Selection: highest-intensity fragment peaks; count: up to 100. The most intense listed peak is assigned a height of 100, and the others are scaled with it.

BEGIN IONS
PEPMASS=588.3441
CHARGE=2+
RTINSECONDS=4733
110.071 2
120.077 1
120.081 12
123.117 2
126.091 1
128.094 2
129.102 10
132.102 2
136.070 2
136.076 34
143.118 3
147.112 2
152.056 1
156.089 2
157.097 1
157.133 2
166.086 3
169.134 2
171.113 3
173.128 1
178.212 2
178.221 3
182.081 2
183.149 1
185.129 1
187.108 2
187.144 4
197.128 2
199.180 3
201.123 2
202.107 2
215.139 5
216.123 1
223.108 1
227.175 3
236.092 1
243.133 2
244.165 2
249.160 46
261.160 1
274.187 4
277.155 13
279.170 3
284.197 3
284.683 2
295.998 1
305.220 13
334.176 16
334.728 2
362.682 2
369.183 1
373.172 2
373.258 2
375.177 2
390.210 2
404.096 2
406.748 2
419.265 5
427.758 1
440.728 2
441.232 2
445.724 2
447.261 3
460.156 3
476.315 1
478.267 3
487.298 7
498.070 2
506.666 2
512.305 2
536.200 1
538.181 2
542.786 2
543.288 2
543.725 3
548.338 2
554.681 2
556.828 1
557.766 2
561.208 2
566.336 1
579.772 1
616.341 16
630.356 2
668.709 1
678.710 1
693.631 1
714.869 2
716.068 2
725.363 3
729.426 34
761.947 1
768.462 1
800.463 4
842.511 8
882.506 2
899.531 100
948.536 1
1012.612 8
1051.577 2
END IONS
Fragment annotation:
mz,ion
136.076,Y immonium
143.118,LG-CO internal
171.113,LG internal
199.180,LL-CO internal
215.139,LE-CO internal
227.175,LL internal
243.133,LE internal
249.160,a2
274.187,y2
277.155,b2
284.197,LGL internal
334.176,b3
373.258,y3
419.265,a4
447.261,b4
487.298,y4
616.341,y5
729.426,y6
842.511,y7
882.506,y8-NH3
899.531,y8
1012.612,y9
Call: YLGLLENVRV (prob. 99%)
Mods: none; Elemental formula: C54H90N14O15; Calculated mass: 1174.6710 Da; Bond coverage: 8 of 9; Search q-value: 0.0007; Residues the ladder does not order: R9-V10

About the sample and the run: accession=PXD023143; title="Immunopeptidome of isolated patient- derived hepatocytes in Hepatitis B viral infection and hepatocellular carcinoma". Sampled organism(s): Homo sapiens. The sample: extract: HLA-I bound peptides (immunoprecipitation). No digest: the peptides were measured without adding a protease. Spectra were recorded on Orbitrap Fusion Lumos using HCD fragmentation.